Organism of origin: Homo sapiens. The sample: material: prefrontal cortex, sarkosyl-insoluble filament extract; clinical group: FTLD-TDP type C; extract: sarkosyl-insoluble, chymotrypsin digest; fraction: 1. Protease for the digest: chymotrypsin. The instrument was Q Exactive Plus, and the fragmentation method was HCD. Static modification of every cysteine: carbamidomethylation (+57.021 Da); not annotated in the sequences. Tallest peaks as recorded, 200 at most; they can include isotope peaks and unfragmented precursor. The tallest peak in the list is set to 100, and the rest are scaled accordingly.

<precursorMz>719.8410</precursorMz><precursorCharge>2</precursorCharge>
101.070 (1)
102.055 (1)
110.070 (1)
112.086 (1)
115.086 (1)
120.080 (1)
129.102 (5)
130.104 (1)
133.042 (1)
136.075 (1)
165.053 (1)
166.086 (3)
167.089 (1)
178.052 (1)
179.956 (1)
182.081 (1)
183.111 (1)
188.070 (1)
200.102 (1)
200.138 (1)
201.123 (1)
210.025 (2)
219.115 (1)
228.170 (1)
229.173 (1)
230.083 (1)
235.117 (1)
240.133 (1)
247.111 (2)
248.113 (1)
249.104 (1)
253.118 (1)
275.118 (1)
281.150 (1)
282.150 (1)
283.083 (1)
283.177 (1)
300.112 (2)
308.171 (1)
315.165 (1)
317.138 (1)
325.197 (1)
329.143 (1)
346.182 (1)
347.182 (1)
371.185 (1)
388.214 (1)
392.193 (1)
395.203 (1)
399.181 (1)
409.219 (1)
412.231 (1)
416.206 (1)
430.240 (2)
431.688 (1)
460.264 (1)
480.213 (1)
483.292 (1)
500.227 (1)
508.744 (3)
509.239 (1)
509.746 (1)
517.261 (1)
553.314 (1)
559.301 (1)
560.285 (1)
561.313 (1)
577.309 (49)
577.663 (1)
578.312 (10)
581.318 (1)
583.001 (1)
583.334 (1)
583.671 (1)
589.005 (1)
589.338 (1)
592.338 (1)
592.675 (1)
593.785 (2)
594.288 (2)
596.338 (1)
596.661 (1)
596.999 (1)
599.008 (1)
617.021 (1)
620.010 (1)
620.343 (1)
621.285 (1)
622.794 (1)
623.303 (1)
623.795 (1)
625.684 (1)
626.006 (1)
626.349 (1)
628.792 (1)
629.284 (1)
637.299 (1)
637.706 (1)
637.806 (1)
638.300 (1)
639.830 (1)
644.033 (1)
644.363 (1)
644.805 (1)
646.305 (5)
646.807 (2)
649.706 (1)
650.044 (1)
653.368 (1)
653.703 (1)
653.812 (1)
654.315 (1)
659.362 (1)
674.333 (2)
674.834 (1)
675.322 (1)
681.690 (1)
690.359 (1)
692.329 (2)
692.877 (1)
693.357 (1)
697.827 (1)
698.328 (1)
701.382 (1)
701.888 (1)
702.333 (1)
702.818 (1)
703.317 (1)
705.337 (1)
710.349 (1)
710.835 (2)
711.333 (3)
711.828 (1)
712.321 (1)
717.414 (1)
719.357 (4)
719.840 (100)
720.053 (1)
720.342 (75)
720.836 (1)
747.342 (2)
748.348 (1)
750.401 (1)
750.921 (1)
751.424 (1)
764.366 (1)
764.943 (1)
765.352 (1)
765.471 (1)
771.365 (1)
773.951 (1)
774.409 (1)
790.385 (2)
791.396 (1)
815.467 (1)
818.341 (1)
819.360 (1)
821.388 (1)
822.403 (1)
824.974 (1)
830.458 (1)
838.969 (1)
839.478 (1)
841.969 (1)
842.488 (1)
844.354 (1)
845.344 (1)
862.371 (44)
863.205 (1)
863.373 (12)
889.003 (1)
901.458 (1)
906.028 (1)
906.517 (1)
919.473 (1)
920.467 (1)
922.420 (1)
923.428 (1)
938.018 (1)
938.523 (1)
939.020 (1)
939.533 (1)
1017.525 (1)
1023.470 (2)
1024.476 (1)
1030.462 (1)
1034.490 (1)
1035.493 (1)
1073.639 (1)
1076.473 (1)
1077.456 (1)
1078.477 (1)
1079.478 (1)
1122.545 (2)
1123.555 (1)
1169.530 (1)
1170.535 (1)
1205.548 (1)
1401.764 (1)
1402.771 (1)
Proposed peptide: CRVTTEDPARSF (very strong)
Elemental formula: C59H95N19O21S
Calculated monoisotopic mass: 1437.6671 Da
Error: +0.3 ppm
Intensity explained: 78%
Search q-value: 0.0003
From protein: Pyruvate carboxylase, mitochondrial (PC, P11498)
Protein positions: 376-387
Observed mass: 1437.667 Da
Specificity: one end was not made by the enzyme
Stretches of unproven order: T5-E6
Annotated peaks:
ion	m/z
immonium E	102.055
immonium R-NH3	112.086
immonium F	120.080
a(1)	133.042
y(1)	166.086
y(1) M+1	167.089
VT-H2O internal	183.111
VT internal	201.123
y(2)	253.118
b(2)-NH3	300.112
b(2)	317.138
PAR internal	325.197
a(3)	388.214
y(3)-NH3	392.193
b(3)-NH3	399.181
y(3)	409.219
PARS internal	412.231
b(3)	416.206
b(7)^2	431.688
b(8)^2	480.213
b(4)-NH3	500.227
y(5)-H2O	559.301
y(5)-NH3	560.285
y(5)	577.309
y(5) M+1	578.312
b(10)^2	593.785
b(10)^2 M+1	594.288
b(11)-NH3^2	628.792
b(11)^2	637.299
b(11)^2 M+1	637.806
y(11)^2	639.830
y(6)	692.329
p-H2O^2	710.835
p-NH3^2	711.333
p^2	719.840
p^2 M+1	720.342
b(6)	747.342
b(6) M+1	748.348
b(7)-H2O	844.354
b(7)-NH3	845.344
b(7)	862.371
b(7) M+1	863.373
y(8)	922.420
y(8) M+1	923.428
y(9)	1023.470
y(9) M+1	1024.476
b(9)	1030.462
y(10)	1122.545
y(10) M+1	1123.555
b(10)-NH3	1169.530
b(10)-NH3 M+1	1170.535